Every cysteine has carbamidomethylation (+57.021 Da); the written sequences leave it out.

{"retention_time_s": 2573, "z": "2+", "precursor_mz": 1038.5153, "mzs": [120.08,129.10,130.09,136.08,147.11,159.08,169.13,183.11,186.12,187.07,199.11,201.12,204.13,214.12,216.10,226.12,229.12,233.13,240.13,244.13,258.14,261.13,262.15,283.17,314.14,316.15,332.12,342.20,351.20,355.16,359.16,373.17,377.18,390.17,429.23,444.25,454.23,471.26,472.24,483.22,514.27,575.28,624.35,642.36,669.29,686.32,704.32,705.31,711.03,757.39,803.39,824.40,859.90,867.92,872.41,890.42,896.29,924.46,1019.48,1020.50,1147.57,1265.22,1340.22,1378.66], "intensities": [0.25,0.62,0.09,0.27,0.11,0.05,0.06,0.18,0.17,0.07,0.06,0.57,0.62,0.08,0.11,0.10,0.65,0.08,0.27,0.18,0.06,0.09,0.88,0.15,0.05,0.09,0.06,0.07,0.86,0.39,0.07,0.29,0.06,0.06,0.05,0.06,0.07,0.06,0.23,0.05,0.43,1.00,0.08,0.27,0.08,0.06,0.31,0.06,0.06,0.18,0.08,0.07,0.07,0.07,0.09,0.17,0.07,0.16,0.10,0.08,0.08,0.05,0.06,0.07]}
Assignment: IDISGVNTEKFDDKYFGK, 99%
Modified residues: none
Chemical formula: C94H142N22O31
Calculated mass: 2075.0211 Da
Mass error: -2.5 ppm
Intensity explained: 57%
Cleavages seen: 12 of 17
Protein match: Large ribosomal subunit protein eL6z (RPL6A, Q9FZ76)
Precursor neutral mass: 2075.016 Da
Residues the ladder does not order: I1-D2, G5-E9
Annotation:
  120.08 imm(F)
  129.10 y1-H2O
  130.09 y1-NH3
  136.08 imm(Y)
  147.11 y1
  186.12 y2-H2O
  201.12 a2
  204.13 y2
  214.12 internal-VN
  216.10 internal-NT
  229.12 b2
  240.13 internal-EK-H2O
  244.13 internal-DK
  258.14 internal-EK
  316.15 internal-DIS
  342.20 b3
  351.20 y3
  359.16 internal-DDK
  373.17 internal-DISG
  429.23 b4
  514.27 y4
  642.36 y5
  757.39 y6
  824.40 y14 2+
  867.92 y15 2+
  872.41 y7
  924.46 y16 2+
  1019.48 y8
  1147.57 y9

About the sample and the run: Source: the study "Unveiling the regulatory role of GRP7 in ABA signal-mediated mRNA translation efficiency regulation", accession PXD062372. This sample is of Arabidopsis thaliana origin. The study examines how abscisic acid signalling regulates mRNA translation efficiency in Arabidopsis through the RNA-binding proteins GRP7 and GRP8. In this proteomics part, FLAG-tagged ribosomal protein eL18 was immunoprecipitated from transgenic seedlings to identify ribosome-associated proteins, with wild-type Col-0 seedlings as the negative control. Sample conditions: material: seedlings, 3 days old; strain: Col-0; genotype: pACTIN2::FLAG-eL18y transgenic; extract: anti-FLAG immunoprecipitate; method: in-gel digest, nanoLC-MS/MS Q Exactive. Digestion: trypsin. How were the ions fragmented? By HCD.